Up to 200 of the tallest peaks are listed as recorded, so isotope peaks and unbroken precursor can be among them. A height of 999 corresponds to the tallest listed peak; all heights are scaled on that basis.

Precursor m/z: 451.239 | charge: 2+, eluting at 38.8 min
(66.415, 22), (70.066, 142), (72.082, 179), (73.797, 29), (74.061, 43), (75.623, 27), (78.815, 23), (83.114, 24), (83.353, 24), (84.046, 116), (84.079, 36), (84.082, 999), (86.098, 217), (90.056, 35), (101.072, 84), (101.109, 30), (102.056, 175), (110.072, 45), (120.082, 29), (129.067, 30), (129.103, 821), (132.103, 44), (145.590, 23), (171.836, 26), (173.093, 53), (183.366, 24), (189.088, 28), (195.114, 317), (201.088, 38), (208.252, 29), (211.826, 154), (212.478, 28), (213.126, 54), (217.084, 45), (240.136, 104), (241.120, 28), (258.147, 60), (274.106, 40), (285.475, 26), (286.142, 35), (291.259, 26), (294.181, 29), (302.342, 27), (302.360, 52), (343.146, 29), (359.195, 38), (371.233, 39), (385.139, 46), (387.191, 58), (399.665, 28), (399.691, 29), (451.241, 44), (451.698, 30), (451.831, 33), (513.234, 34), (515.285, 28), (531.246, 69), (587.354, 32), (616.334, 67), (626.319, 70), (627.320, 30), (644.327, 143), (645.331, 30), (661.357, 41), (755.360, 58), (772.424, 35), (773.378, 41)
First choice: KEEKEPAA
Certainty: 99%
Runners-up: nothing close
Calculated mass: 900.4553 Da | Backbone bonds with an ion: 6 of 7 | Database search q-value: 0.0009 | Species: Homo sapiens | Residues the ladder does not order: P6-A7
Ions assigned: 90.056 -> y1 +A, 773.378 -> y7, 258.147 -> b2 +KE, 387.191 -> b3 +E, 515.285 -> b4 +K, 644.327 -> b5 +E, 755.360 -> y7-H2O, 240.136 -> b2-H2O, 241.120 -> b2-NH3, 626.319 -> b5-H2O, 101.109 -> a1, 359.195 -> a3, 616.334 -> a5, 451.241 -> parent^2+, 70.066 -> immonium P, 84.046 -> immonium E-H2O, 84.082 -> immonium K-NH3, 102.056 -> immonium E, 627.320 -> b5-H2O isotope, 645.331 -> b5 isotope

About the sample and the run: Taxonomy: Homo sapiens. The peptides under study were measured in the absence of a protease digestion step. Instrument = Q Exactive HF; fragmentation = HCD.